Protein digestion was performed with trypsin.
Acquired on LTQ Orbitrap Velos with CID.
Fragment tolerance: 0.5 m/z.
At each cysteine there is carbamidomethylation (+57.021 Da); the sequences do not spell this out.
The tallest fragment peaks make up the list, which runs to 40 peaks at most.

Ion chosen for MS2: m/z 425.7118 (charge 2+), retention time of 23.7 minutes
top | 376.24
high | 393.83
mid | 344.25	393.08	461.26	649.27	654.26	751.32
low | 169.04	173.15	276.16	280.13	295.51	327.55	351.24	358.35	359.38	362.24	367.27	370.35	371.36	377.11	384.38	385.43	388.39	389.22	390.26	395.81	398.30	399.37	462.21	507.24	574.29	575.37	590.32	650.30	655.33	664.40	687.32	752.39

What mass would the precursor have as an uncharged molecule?
The value is 849.409 Da, the product of (m/z − 1.00728) and 2.

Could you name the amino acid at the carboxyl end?
Lysine, K.

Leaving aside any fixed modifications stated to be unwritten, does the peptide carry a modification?
Yes, this peptide has oxidation on M3.

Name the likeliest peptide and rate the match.
#1 VPM[Oxidation]MQTK (90%)

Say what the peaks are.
[(344.25, "b3"), (367.27, "y6-H2O 2+"), (376.24, "y3"), (377.11, "y3 isotope"), (507.24, "y4"), (654.26, "y5"), (655.33, "y5 isotope"), (751.32, "y6"), (752.39, "y6 isotope")]

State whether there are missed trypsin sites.
Count: 0.

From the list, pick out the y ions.
y3, y4, y5 and y6.

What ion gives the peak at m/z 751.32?
m/z: 751.32 | Ion: y6 | Description: the last 6 residues (PMMQTK), charge 1+